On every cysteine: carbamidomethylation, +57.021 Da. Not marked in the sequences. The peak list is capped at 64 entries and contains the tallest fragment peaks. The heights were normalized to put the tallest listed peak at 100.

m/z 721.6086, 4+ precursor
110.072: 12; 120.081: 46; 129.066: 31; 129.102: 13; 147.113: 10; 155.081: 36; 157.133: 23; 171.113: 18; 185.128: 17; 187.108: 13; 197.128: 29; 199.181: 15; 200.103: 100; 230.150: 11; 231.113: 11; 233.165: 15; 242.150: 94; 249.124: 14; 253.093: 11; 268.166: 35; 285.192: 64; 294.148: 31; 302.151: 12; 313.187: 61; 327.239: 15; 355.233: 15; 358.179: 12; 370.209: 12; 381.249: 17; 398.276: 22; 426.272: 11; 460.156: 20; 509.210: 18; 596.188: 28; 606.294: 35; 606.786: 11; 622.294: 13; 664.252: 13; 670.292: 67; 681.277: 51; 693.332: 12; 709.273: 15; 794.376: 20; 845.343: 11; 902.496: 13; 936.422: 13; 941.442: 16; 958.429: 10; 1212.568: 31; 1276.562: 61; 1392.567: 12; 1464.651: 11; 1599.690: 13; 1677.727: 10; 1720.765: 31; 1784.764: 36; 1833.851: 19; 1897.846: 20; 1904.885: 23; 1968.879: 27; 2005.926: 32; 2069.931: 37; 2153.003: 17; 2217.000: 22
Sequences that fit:
  AGALLGALFTALGQAHDPQDHNEYVM[Oxidation]K	99%
Modified residues: oxidation on M26
Calculated monoisotopic mass: 2882.4021 Da
Explained intensity: 58%
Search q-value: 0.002
Measured neutral mass: 2882.405 Da
Order taken from the database: A1-G2, G6-L8, G13-Q14, A15-D17, P18-D20, H21-V25
Fragment matches: 200.103 b3; 242.150 int GAL; 285.192 a4; 1276.562 y10; 313.187 b4; 120.081 F immonium; 2069.931 y18; 1784.764 y15; 2005.926 y18-CH4SO; 1212.568 y10-CH4SO; 294.148 y2; 129.066 b2; 1720.765 y15-CH4SO; 1968.879 y17; 1904.885 y17-CH4SO; 2217.000 y19; 398.276 a5; 1897.846 y16; 1833.851 y16-CH4SO; 2153.003 y19-CH4SO; 355.233 int GALL; 936.422 y7; 1599.690 y13; 129.102 y1-H2O; 370.209 int ALGQ; 110.072 H immonium; 1464.651 y12-CH4SO; 230.150 y2-CH4SO; 426.272 b5; 147.113 y1

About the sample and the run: Species in the dataset: Spodoptera frugiperda and Trichoplusia ni. Experimental condition: strain: Sf21; material: cells; extract: tryptic peptides, high pH reversed-phase prefractionated; method: MaxQuant Andromeda peak list, HCD FTMS. Protease for the digest: trypsin. Peaks come from MaxQuant's processed lists, in which most multiply charged fragments are given as 1+.